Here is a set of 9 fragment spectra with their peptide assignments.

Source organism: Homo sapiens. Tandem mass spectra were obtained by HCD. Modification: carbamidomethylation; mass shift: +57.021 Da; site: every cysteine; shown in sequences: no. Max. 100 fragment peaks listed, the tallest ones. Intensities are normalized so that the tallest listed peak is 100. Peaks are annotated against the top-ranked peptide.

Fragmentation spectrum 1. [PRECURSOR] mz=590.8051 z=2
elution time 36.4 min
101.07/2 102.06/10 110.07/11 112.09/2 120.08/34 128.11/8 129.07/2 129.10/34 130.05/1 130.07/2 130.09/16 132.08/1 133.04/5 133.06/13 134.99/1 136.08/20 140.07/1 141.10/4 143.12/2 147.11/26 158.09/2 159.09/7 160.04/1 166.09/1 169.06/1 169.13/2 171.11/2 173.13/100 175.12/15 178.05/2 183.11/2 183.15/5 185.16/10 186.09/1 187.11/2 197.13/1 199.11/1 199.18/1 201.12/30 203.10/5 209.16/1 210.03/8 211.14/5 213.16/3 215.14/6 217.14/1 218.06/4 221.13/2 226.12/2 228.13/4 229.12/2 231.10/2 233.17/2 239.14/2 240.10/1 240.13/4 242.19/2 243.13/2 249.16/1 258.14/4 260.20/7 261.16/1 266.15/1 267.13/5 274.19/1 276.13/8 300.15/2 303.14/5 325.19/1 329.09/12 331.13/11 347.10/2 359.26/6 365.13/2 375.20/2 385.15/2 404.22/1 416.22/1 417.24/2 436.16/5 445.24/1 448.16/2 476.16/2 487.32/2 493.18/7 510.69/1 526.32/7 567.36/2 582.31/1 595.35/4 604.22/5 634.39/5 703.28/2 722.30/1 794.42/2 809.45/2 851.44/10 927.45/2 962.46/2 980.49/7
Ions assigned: imm(Q) (101.07), imm(E) (102.06), imm(F) (120.08), y1-H2O (129.10), y1-NH3 (130.09), imm(C(cam)) (133.04), y1 (147.11), a2 (173.13), b2-H2O (183.11), int. VI-CO (185.16), b2 (201.12), int. VI (213.16), int. LE-CO (215.14), int. GC (218.06), int. QV (228.13), y2-H2O (242.19), int. LE (243.13), y2 (260.20), int. FQ (276.13), int. LEG (300.15), int. EGC-H2O (329.09), int. EGC (347.10), y3 (359.26), int. GCF (365.13), int. FQV (375.20), int. CFQ (436.16), y4 (487.32), int. GCFQ (493.18), y5 (634.39), y6 (794.42), y7 (851.44), y8-H2O (962.46), y8 (980.49)
Call: SLEGCFQVIK, probability 99%
PTMs: only the fixed ones
Error: -0.1 ppm
Source protein: Ubiquitin-like modifier-activating enzyme 6 (UBA6, A0AVT1)
Species: Homo sapiens

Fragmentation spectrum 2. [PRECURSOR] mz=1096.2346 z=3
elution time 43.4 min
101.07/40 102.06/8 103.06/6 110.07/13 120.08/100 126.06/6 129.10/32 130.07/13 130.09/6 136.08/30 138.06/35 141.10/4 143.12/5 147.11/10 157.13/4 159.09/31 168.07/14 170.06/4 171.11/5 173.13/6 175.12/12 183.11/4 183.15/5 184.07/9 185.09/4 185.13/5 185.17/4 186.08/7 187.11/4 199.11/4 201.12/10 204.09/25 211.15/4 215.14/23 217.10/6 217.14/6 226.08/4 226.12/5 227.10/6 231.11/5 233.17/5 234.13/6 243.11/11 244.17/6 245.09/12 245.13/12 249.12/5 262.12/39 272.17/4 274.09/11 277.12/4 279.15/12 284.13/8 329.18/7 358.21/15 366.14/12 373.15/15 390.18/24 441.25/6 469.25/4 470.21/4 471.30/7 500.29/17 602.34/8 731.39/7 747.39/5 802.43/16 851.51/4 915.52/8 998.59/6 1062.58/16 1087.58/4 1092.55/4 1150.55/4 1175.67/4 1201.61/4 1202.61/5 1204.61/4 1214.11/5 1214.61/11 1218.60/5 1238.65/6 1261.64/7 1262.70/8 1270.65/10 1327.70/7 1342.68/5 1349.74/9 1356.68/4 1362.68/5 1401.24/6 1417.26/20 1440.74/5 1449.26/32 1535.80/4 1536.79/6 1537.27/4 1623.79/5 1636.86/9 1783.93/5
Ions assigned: imm(Q) (101.07), imm(H) (110.07), imm(F) (120.08), int. LA-CO (157.13), imm(W) (159.09), int. SL-CO (173.13), int. SL-H2O (183.11), int. LA (185.13), int. SL (201.12), y2 (215.14), int. PF-CO (217.14), int. QP (226.12), int. FT-H2O (231.11), a2 (234.13), int. NQ (243.11), b2-NH3 (245.09), int. PF (245.13), int. FT (249.12), b2 (262.12), y3 (329.18), int. PFI (358.21), b3-NH3 (373.15), b3 (390.18), b4-NH3 (470.21), int. PFII (471.30), int. PFIIM (602.34), y6 (731.39), b6 (747.39), y7 (802.43), y8-CH4SO (851.51), y8 (915.52), y9 (1062.58), b9-NH3 (1087.58), y10 (1175.67), y20++ (1214.11), y20++ isotope (1214.61), y21-CH4SO++ (1238.65), y21-H2O++ (1261.64), y11 (1262.70), y21++ (1270.65), y12 (1349.74), y24-CH4SO++ (1417.26), y24-NH3++ (1440.74), y24++ (1449.26), y13 (1535.80), y13 isotope (1536.79), y14 (1636.86), y15 (1783.93)
Call: FNQPFIIMIFDHFTWSSLFLARVM[+15.9949]NPV, probability 99%
PTMs: oxidation on M24
Error: +9.5 ppm
Source protein: Corticosteroid-binding globulin (SERPINA6, P08185)
Species: Homo sapiens

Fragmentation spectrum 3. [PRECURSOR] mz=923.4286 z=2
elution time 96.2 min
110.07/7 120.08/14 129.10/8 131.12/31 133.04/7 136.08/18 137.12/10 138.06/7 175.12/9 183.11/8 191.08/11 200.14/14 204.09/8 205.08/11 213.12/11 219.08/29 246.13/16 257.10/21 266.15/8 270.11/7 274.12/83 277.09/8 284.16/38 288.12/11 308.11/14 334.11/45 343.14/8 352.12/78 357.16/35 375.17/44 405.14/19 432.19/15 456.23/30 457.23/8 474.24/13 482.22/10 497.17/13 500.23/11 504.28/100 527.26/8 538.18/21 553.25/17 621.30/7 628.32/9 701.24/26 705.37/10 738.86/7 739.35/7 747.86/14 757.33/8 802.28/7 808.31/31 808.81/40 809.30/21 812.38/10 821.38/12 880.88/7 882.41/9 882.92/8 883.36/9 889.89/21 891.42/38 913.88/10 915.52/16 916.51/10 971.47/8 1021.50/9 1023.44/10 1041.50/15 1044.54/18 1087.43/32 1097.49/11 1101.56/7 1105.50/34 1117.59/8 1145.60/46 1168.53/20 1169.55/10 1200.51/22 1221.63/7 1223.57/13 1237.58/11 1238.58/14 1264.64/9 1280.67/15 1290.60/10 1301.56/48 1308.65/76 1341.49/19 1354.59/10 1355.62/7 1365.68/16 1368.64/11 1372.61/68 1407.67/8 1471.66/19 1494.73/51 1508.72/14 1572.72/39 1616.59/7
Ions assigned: imm(C(cam)) (133.04), imm(Y) (136.08), int. M[+15.9949]A-CO (191.08), y2 (205.08), int. M[+15.9949]A (219.08), a2 (246.13), b2 (274.12), int. EM[+15.9949] (277.09), y3-CH4SO (288.12), y3-H2O (334.11), y3 (352.12), b3-H2O (357.16), b3 (375.17), int. GEM[+15.9949]A (405.14), int. CTVA (432.19), b4-H2O (456.23), b4 (474.24), int. YGEM[+15.9949] (497.17), b5-H2O (527.26), y5 (538.18), b6-H2O (628.32), y6 (701.24), b13-H2O++ (738.86), b13-NH3++ (739.35), b13++ (747.86), y7 (802.28), b14-H2O++ (812.38), b14++ (821.38), parent-CH4SO++ (891.42), y9-CH4SO (1023.44), b9 (1044.54), y9 (1087.43), b10 (1145.60), y10 (1200.51), a11 (1280.67), y11 (1301.56), b11 (1308.65), y12-H2O (1354.59), b12 (1365.68), y12 (1372.61), y13-CH4SO (1407.67), y13 (1471.66), b13 (1494.73), y14-CH4SO (1508.72), y14 (1572.72)
Call: LCTVATLRETYGEM[+15.9949]AD, probability 99%
PTMs: oxidation on M14
Error: +7.7 ppm
Source protein: Albumin (ALB, P02768)
Species: Homo sapiens

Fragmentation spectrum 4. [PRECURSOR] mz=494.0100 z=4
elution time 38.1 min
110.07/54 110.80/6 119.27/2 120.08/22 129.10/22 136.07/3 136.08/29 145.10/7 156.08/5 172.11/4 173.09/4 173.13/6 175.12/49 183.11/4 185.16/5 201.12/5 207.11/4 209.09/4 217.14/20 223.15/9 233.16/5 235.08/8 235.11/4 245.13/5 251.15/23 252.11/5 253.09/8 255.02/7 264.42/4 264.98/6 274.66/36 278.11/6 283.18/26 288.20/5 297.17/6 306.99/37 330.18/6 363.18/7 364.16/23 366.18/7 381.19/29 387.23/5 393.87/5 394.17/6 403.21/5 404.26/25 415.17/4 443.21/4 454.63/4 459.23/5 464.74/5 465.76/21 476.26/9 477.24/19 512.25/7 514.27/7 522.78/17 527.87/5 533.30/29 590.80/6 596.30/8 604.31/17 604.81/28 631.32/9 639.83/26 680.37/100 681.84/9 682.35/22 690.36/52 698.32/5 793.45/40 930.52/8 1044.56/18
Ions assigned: imm(H) (110.07), imm(F) (120.08), imm(Y) (136.08), int. TA-CO (145.10), int. TA (173.09), int. VT-CO (173.13), y1 (175.12), int. VT-H2O (183.11), int. VT (201.12), int. AY-CO (207.11), int. HL-CO (223.15), int. AY (235.11), int. HL (251.15), int. NH (252.11), int. DH (253.09), int. YN (278.11), b5++ (297.17), b3-H2O (363.18), b3-NH3 (364.16), int. DHL (366.18), b3 (381.19), y3-NH3 (387.23), b10+++ (393.87), y9+++ (403.21), y3 (404.26), int. YNH (415.17), b8++ (464.74), y7++ (465.76), b4-H2O (476.26), b4-NH3 (477.24), y8-NH3++ (514.27), y8++ (522.78), y4 (533.30), y9++ (604.31), y9++ isotope (604.81), y10-NH3++ (631.32), y10++ (639.83), y5 (680.37), y11-NH3++ (681.84), y11++ (690.36), y6 (793.45), y7 (930.52), y8 (1044.56)
Call: KDHLVTAYNHLFETKR at M+1, probability 90%
PTMs: none
Source protein: Peptidyl-prolyl cis-trans isomerase FKBP3 (FKBP3, Q00688)
Species: Homo sapiens

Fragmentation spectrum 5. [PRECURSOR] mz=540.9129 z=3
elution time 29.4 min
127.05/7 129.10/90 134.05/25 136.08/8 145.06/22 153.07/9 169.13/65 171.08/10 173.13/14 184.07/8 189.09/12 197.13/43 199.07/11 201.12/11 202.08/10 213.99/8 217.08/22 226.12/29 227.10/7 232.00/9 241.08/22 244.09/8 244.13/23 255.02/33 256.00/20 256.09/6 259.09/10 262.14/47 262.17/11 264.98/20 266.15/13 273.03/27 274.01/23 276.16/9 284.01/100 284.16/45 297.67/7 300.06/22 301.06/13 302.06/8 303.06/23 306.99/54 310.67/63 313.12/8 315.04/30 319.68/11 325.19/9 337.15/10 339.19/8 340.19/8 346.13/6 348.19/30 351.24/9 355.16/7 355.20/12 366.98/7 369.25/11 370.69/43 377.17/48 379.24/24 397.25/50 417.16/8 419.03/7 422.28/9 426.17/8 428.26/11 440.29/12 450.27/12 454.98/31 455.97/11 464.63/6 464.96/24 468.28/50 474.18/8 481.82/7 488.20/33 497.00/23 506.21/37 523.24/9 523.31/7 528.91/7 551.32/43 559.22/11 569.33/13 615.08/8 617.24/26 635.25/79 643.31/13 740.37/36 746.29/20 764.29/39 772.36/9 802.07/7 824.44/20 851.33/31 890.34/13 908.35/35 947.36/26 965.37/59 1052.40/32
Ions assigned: int. SG-H2O (127.05), y1 (134.05), int. SG (145.06), a2 (169.13), int. SL-CO (173.13), int. SGG-H2O (184.07), y3++ (189.09), b2 (197.13), int. SE-H2O (199.07), int. SL (201.12), int. SGG (202.08), int. SE (217.08), int. EE-H2O (241.08), y2-H2O (244.13), int. EE (259.09), y2 (262.14), b3-H2O (266.15), b3 (284.16), a4 (369.25), y3 (377.17), b4-H2O (379.24), b4 (397.25), y7-H2O++ (417.16), y7++ (426.17), a5 (440.29), b5-H2O (450.27), b5 (468.28), y9-H2O++ (474.18), y4-H2O (488.20), y4 (506.21), b6-H2O (551.32), b6 (569.33), y5-H2O (617.24), y5 (635.25), y6-H2O (746.29), y6 (764.29), y7 (851.33), y8-H2O (890.34), y8 (908.35), y9-H2O (947.36), y9 (965.37), y10 (1052.40)
Call: PVSLATSGGSEEEDKD, probability 99%
PTMs: none
Error: +0.4 ppm
Source protein: Tubulinyl-Tyr carboxypeptidase 2 (VASH2, Q86V25)
Species: Homo sapiens

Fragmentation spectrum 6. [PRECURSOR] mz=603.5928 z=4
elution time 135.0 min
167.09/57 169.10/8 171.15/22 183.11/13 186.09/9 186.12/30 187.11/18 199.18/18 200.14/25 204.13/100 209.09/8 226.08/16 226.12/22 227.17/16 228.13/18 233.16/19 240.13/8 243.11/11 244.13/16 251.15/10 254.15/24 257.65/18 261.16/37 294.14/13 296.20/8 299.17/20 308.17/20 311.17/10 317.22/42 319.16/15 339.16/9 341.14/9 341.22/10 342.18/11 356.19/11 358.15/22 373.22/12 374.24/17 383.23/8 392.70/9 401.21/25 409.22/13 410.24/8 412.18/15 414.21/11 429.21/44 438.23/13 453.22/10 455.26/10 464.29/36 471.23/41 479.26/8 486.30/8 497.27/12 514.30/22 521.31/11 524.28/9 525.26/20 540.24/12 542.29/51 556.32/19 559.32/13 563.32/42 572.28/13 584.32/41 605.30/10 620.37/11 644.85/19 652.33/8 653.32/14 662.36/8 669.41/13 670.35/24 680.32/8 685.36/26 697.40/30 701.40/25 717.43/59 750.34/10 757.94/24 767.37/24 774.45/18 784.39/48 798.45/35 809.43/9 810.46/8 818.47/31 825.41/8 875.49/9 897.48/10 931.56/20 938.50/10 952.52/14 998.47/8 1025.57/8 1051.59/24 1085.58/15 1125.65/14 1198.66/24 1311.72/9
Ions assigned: y2-H2O (186.12), y2-NH3 (187.11), y2 (204.13), b2-H2O (226.12), b2 (244.13), int. PGV (254.15), y3 (261.16), int. NAL (299.17), b3-NH3 (341.14), int. NII (341.22), int. LQN (356.19), y4 (374.24), b7++ (392.70), a4 (401.21), b4-NH3 (412.18), int. LYH (414.21), b4 (429.21), b9-NH3++ (497.27), a5 (514.30), y5 (521.31), b5-H2O (524.28), b5-NH3 (525.26), b5 (542.29), y11++ (563.32), y6 (620.37), y12++ (644.85), b6-H2O (652.33), b6-NH3 (653.32), b6 (670.35), y13++ (701.40), y14++ (757.94), b7-NH3 (767.37), y8 (774.45), b7 (784.39), y9 (875.49), b8 (897.48), y11 (1125.65)
Call: DKNALQNIILYHLTPGVFIGKG, probability 98%
PTMs: none
Error: +2.0 ppm
Source protein: Periostin (POSTN, Q15063)
Species: Homo sapiens

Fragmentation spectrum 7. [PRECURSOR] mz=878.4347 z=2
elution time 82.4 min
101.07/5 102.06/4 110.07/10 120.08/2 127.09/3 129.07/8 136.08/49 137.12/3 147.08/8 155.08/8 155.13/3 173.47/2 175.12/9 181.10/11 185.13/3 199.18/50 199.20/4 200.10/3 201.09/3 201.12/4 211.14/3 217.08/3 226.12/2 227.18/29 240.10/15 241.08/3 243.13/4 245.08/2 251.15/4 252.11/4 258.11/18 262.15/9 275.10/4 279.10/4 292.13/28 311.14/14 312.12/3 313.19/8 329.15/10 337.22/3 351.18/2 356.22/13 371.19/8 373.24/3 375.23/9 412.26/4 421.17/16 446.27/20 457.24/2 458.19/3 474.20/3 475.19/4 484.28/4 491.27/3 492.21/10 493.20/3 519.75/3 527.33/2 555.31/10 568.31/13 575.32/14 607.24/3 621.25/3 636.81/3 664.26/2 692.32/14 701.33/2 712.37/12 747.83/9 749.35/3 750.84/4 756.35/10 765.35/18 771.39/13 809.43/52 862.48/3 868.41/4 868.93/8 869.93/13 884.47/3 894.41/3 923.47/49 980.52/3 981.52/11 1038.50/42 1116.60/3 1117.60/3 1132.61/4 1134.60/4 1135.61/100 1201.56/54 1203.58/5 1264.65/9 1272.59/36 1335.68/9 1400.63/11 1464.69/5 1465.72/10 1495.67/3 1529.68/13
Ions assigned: imm(Q) (101.07), imm(E) (102.06), imm(H) (110.07), imm(Y) (136.08), y1 (175.12), int. AL (185.13), a2 (199.18), int. QA (200.10), int. EA (201.09), int. LS (201.12), b2 (227.18), int. EQ-H2O (240.10), int. IE (243.13), int. EQ (258.11), y2 (262.15), int. YD (279.10), int. EQA-H2O (311.14), int. EQA (329.15), b3 (356.22), int. IEQ (371.19), y3 (375.23), y4 (446.27), b4 (484.28), int. EQAY (492.21), y9++ (519.75), b5 (555.31), y5 (575.32), y11++ (636.81), y12-NH3++ (692.32), y6 (712.37), y13-H2O++ (756.35), y13++ (765.35), y7 (809.43), parent-NH3++ (869.93), y8 (923.47), y9 (1038.50), y10 (1201.56), y11 (1272.59), y12 (1400.63), y13 (1529.68)
Call: LIEQAYDNPHEALSR, probability 99%
PTMs: none
Error: -2.2 ppm
Source protein: Pre-mRNA-processing-splicing factor 8 (PRPF8, Q6P2Q9)
Species: Homo sapiens

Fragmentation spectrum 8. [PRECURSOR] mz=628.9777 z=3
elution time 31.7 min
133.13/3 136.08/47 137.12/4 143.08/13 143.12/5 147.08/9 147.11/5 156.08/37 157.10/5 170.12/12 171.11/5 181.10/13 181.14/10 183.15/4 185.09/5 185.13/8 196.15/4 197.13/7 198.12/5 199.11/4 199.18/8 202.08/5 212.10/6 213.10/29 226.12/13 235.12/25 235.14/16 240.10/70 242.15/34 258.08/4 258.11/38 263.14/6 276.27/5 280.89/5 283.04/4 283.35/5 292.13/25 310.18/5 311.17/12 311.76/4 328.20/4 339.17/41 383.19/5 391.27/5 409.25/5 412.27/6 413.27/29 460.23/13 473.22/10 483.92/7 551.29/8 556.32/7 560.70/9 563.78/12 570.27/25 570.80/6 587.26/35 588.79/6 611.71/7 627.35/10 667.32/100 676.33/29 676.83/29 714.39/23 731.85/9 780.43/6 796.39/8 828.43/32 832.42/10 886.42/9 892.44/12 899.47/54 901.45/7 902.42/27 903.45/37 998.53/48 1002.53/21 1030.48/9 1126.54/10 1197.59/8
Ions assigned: imm(Y) (136.08), b2 (143.08), y1 (156.08), y2 (213.10), b3 (242.15), int. PQPH (460.23), y4 (473.22), y10++ (563.78), y5 (570.27), y6 (667.32), y12++ (676.33), y12++ isotope (676.83), y13-NH3++ (731.85), y8 (892.44), y10 (1126.54)
Call: AAVYQPQPHPQPPPYGH at M+1, probability 90%
PTMs: none
Source protein: Fibronectin (FN1, P02751)
Species: Homo sapiens

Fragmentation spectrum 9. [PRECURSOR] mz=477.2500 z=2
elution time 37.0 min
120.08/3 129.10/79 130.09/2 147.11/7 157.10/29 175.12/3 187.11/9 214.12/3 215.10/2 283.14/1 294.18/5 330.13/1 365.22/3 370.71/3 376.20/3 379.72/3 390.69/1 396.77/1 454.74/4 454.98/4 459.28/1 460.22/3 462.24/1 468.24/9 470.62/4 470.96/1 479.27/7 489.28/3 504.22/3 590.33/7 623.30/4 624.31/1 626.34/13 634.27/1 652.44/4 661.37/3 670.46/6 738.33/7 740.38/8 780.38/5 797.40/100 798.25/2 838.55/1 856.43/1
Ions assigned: imm(F) (120.08), a2 (129.10), y1-NH3 (130.09), y1 (147.11), b2 (157.10), b3 (214.12), y2 (294.18), y3 (365.22), y7-NH3++ (390.69), y4-NH3 (462.24), parent-H2O++ (468.24), y4 (479.27), y5 (626.34), y6 (740.38), y7-NH3 (780.38), y7 (797.40)
Call: GVGNFNAFK, probability 99%
PTMs: none
Error: +9.2 ppm
Source protein: Vasculin (GPBP1, Q86WP2)
Species: Homo sapiens